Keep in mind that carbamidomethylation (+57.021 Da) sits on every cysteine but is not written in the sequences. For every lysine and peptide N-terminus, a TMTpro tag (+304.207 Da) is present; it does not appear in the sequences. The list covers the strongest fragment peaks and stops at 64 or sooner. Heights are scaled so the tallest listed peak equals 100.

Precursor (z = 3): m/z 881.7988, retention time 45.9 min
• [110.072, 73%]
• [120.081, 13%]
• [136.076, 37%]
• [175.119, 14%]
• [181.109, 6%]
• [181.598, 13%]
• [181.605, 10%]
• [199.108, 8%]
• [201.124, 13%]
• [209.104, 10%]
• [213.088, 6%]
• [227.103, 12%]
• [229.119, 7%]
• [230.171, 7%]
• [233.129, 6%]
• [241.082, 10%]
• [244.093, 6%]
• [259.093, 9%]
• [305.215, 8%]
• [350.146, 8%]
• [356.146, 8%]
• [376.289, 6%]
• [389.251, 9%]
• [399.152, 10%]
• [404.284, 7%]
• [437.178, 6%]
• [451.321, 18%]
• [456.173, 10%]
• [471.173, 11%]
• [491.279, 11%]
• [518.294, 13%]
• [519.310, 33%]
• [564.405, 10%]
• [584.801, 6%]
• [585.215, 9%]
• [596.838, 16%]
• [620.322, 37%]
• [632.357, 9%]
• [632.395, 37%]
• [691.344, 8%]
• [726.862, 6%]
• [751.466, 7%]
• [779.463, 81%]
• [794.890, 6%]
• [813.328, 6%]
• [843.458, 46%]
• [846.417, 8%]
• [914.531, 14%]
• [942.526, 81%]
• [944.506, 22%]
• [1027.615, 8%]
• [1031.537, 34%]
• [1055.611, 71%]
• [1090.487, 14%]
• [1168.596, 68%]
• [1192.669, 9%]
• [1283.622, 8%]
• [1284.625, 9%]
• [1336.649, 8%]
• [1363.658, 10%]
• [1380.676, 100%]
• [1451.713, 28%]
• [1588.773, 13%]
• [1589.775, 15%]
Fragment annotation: 110.07: imm H | 120.08: imm F | 136.08: imm Y | 175.12: y1 | 181.11: HA-CO internal | 199.11: TP internal | 201.12: DL-CO internal | 209.10: HA internal | 213.09: PD internal | 229.12: DL internal | 241.08: EE-H2O internal | 259.09: EE internal | 305.22: tag ion | 350.15: PDH internal | 376.29: a1 | 389.25: y3 | 404.28: b1 | 437.18: PDHS internal | 518.29: y4 | 519.31: b2 | 584.80: y10++ | 596.84: b7++ | 632.36: b8++ | 632.40: b3 | 751.47: a4 | 779.46: b4 | 794.89: y14++ | 843.46: y7 | 914.53: a5 | 942.53: b5 | 944.51: y8 | 1027.62: a6 | 1031.54: y9 | 1055.61: b6 | 1168.60: y10 | 1192.67: b7 | 1283.62: y11 | 1284.63: y11 13C | 1363.66: y12-NH3 | 1380.68: y12 | 1451.71: y13 | 1588.77: y14 | 1589.78: y14 13C
Top hit: VDLFYLHAPDHSTPVEETLR
Est. probability: 0.99
Precursor error: +3.0 ppm | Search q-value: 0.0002 | From protein: Aflatoxin B1 aldehyde reductase member 2 (Akr7a2, Q8CG76) | Organism: Mus musculus | Residues whose order the peaks leave open: P14-E16, T18-L19

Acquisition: Sampled organism(s): Mus musculus. Sample conditions: multiplex: pooled TMTpro-16plex channels of mixed experimental conditions. The digestion used trypsin. Mass spectrometer: Orbitrap Eclipse. Fragmentation method: HCD.